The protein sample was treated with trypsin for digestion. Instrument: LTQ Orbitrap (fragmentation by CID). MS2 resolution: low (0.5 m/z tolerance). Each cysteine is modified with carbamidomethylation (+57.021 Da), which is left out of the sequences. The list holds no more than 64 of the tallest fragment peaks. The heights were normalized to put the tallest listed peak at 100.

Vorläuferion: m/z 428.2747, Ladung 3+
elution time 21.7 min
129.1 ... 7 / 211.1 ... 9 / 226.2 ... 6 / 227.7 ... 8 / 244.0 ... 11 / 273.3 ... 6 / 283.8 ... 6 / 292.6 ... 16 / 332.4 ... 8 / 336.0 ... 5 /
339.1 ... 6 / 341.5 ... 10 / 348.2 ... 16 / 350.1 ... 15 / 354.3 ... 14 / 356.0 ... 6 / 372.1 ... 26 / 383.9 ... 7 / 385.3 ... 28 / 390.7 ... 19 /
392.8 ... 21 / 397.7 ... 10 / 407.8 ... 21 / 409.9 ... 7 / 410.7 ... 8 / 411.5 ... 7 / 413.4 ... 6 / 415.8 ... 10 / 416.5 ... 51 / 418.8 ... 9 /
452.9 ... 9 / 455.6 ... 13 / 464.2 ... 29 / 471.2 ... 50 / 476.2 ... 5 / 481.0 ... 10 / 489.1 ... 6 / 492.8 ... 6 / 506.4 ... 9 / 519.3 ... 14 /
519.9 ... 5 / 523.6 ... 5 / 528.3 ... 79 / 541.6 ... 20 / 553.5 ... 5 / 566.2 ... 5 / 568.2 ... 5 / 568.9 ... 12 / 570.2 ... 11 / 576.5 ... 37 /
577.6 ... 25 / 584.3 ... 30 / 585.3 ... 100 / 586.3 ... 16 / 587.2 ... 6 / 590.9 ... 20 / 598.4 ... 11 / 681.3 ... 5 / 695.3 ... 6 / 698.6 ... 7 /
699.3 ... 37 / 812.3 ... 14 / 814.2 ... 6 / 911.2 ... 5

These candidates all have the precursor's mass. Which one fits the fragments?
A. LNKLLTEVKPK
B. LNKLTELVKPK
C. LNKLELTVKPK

B, which is LNKLTELVKPK. Compare the matched b and y ions: 14 for A, 19 for B and 15 for C.

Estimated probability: 0.99
Peak annotations: y1-H2O (129.1), b2-NH3 (211.1), y2 (244.0), y5(2+) (292.6), b3-NH3 (339.1), y6-H2O(2+) (348.2), b6(2+) (350.1), b3 (356.0), y3 (372.1), y10(3+) (390.7), b7-H2O(2+) (397.7), y7(2+) (407.8), y8(2+) (464.2), y4 (471.2), y9-H2O(2+) (519.3), y9(2+) (528.3), b10(2+) (568.9), y10-H2O(2+) (576.5), y5 (584.3), y10(2+) (585.3), b6-H2O (681.3), b6 (699.3), b7 (812.3)